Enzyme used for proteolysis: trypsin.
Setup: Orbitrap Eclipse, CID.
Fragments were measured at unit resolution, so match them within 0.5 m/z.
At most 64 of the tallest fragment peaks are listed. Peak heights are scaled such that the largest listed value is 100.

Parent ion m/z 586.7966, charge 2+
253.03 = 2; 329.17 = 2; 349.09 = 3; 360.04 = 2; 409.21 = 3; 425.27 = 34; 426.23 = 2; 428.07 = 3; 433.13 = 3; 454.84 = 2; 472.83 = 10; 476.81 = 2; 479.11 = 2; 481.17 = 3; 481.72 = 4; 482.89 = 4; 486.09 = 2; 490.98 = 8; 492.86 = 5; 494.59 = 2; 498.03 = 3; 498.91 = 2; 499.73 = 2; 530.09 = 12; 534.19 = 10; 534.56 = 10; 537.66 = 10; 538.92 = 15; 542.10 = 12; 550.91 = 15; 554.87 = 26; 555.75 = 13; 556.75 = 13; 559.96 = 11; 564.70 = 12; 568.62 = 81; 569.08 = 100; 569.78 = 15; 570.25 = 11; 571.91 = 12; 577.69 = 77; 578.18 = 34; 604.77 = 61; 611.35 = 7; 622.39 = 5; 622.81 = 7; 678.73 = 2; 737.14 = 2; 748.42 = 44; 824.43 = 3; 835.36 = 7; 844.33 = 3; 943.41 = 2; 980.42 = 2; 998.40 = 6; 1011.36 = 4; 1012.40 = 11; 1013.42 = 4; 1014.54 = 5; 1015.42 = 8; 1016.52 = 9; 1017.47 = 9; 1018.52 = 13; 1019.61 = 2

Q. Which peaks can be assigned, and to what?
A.
- 425.27: y3
- 611.35: y5
- 433.13: b1
- 748.42: b4
- 835.36: b5
- 998.40: b6
- 980.42: b6-H2O
- 534.19: a2
- 577.69: prec-H2O++
- 426.23: y3 iso1

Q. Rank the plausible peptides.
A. [TMTpro]-QEADSYR (confident, 98%)

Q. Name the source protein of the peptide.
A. Multifunctional fusion protein (mtnB, A0A291Q4R2), residues 172 to 178.